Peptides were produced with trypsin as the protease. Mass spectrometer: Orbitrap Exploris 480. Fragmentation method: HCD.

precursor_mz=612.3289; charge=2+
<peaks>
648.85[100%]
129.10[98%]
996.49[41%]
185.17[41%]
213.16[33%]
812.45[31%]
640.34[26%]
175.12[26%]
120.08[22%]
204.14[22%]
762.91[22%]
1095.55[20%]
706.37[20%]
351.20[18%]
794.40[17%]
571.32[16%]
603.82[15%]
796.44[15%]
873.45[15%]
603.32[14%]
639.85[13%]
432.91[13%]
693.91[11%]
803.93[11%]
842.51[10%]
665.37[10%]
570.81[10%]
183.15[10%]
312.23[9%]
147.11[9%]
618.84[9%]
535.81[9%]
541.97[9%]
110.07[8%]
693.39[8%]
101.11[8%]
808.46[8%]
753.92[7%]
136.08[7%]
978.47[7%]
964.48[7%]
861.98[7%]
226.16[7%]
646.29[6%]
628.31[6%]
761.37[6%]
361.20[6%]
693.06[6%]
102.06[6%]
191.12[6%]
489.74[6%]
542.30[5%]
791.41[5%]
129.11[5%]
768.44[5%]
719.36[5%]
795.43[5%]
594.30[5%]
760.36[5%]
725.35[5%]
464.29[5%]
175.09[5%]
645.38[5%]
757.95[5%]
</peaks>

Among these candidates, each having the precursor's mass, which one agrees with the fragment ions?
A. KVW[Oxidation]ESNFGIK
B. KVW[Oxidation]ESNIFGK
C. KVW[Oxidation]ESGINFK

Option: B; peptide: KVW[Oxidation]ESNIFGK. b and y ions that find a matching peak: 7 for A, 10 for B and 5 for C.

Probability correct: 0.90
Peaks accounted for:
ion	m/z
y1	147.11
y2	204.14
y3	351.20
y4	464.29
y6	665.37
y7	794.40
y8	996.49
y9	1095.55
b6	760.36
b7	873.45
y1-H2O	129.10
y8-H2O	978.47
y8-H2O++	489.74
b5-H2O	628.31
a1	101.11
p-H2O++	603.32
p-NH3++	603.82
immonium E	102.06
immonium F	120.08